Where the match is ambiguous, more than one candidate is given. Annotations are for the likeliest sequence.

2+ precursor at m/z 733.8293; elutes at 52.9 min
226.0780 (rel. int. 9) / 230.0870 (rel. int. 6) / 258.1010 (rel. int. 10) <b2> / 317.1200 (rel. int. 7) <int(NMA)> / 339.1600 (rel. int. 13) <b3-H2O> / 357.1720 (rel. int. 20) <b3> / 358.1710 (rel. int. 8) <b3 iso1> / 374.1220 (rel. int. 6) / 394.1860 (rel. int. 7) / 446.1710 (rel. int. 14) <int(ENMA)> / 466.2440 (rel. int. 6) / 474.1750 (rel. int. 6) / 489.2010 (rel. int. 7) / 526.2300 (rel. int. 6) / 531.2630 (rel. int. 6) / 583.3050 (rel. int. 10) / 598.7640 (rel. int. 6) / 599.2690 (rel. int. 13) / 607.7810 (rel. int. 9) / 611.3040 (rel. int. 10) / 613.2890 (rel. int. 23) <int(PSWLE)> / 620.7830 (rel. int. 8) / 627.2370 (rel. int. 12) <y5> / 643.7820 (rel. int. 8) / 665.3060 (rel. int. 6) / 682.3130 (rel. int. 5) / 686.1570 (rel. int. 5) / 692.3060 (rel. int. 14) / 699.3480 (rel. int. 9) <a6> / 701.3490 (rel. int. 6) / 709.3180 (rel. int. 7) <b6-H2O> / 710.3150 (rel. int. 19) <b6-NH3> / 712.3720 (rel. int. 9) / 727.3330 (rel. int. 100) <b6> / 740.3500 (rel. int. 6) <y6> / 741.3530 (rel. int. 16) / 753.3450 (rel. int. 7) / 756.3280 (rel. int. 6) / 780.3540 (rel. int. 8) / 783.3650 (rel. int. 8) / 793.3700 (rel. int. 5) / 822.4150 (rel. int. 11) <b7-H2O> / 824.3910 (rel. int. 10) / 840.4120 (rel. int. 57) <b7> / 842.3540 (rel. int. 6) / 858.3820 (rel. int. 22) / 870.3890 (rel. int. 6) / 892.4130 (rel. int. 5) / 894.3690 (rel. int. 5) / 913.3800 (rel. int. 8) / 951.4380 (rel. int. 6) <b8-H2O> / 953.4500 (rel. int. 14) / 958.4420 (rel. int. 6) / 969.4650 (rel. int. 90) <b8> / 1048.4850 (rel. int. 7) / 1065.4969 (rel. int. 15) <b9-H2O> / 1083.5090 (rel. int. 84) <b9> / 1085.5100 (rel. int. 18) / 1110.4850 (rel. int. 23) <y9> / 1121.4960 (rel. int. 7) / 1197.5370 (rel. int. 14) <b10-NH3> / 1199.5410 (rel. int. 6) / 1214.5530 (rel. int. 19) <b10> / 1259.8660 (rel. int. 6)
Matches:
  QEVPSWLENMAY, 99%
Calculated mass: 1465.6548 Da | Share of listed intensity explained: 62% | Precursor neutral mass: 1465.644 Da | Residues whose order the peaks leave open: Q1-E2, P4-W6, A11-Y12

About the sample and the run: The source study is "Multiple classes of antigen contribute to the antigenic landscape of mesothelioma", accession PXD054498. Sample: Homo sapiens. Experimental condition: material: pleural effusion cells; clinical group: epithelioid malignant pleural mesothelioma; extract: HLA class I peptides (W6/32 immunoprecipitation). Digestion protocol: none (no protease). Data acquired on Bruker Daltonics timsTOF series.